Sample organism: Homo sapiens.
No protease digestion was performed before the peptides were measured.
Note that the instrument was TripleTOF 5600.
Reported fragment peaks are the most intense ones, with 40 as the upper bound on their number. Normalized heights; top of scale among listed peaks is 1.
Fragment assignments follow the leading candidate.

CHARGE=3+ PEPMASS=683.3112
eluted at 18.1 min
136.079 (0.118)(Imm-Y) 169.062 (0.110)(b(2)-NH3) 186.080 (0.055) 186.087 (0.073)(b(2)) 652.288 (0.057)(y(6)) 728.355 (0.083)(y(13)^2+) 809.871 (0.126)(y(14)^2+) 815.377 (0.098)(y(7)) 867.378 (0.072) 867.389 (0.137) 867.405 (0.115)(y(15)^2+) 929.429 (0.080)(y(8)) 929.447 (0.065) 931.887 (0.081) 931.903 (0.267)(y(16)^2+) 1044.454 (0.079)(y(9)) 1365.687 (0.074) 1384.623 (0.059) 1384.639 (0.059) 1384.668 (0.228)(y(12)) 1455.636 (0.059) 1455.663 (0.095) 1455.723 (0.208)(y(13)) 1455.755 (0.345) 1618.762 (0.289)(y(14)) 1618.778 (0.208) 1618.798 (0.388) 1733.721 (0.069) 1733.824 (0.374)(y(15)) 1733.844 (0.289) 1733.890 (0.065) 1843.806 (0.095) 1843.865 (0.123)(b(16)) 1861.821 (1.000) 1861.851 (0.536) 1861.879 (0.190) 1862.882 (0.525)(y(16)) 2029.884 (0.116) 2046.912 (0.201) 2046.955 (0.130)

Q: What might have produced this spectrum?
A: GQEDYAAIRDNYFRSGEG
Estimated probability: 99%
Alternative assignments: -

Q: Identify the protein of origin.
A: Ras-related protein Ral-A (RALA, P11233), residues 71 to 88; the same sequence is also encoded elsewhere (other genes: 1).